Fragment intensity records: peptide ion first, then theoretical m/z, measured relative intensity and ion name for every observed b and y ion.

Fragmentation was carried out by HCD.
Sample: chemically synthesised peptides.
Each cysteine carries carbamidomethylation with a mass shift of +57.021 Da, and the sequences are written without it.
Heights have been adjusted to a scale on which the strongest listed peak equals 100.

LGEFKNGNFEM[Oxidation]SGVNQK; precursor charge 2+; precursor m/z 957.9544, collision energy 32
147.11 20 y1+
171.11 39 b2+
275.17 24 y2+
300.16 100 b3+
389.21 84 y3+
447.22 27 b4+
488.28 12 y4+
545.30 32 y5+
575.32 15 b5+
632.34 41 y6+
689.36 26 b6+
734.85 15 y13++
746.38 10 b7+
779.37 23 y7+
808.38 14 y14++
860.43 11 b8+
901.41 7 y16++
908.41 24 y8+
1007.49 9 b9+
1055.48 12 y9+
1136.54 7 b10+
1169.53 5 y10+
1226.55 27 y11+
1340.59 30 y12+
1468.68 10 y13+
1526.69 4 b14+

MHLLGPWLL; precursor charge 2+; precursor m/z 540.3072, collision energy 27
132.10 25 y1+
245.19 52 y2+
269.11 7 b2+
325.18 4 b6++
382.19 15 b3+
418.22 16 b7++
474.76 8 b8++
495.27 13 b4+
552.30 19 b5+
649.35 10 b6+
835.43 100 b7+
948.51 25 b8+

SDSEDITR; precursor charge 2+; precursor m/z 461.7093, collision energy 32
175.12 43 y1+
203.07 47 b2+
276.17 13 y2+
389.25 24 y3+
504.28 70 y4+
633.32 33 y5+
720.35 100 y6+
835.38 21 y7+